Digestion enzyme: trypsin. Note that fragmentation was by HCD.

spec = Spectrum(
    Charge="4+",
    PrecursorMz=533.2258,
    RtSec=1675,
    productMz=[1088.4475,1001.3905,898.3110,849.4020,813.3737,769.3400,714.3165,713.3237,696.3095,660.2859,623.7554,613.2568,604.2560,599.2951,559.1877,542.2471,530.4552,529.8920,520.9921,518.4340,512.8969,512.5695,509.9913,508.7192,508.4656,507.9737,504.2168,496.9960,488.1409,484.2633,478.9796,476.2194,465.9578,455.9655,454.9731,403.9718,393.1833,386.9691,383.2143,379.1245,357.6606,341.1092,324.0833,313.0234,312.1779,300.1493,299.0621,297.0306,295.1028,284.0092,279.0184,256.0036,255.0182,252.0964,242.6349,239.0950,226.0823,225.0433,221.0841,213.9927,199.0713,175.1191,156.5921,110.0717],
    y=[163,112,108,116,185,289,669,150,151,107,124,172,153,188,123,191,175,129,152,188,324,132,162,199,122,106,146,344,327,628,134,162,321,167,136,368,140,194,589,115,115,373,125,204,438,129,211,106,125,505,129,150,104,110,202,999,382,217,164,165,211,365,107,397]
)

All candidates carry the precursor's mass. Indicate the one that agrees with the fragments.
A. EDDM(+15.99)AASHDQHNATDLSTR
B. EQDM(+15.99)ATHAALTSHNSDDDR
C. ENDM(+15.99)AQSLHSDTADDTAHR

The answer is C, ENDM(+15.99)AQSLHSDTADDTAHR.

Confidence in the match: 99%
Peak labels: y6 (714.3165), y4 (484.2633), y3 (383.2143), y2 (312.1779), immonium H (110.0717), b2-H2O (226.0823), b3-H2O (341.1092), y1 (175.1191), b4-H2O (488.1409), y4++ (242.6349), y15+++ (542.2471), y5 (599.2951), y11++ (613.2568), y10 (1088.4475), y11-H2O++ (604.2560), y6-H2O (696.3095), y13++ (713.3237), y7++ (393.1833), y5++ (300.1493), b5-H2O (559.1877), y6++ (357.6606), y2++ (156.5921)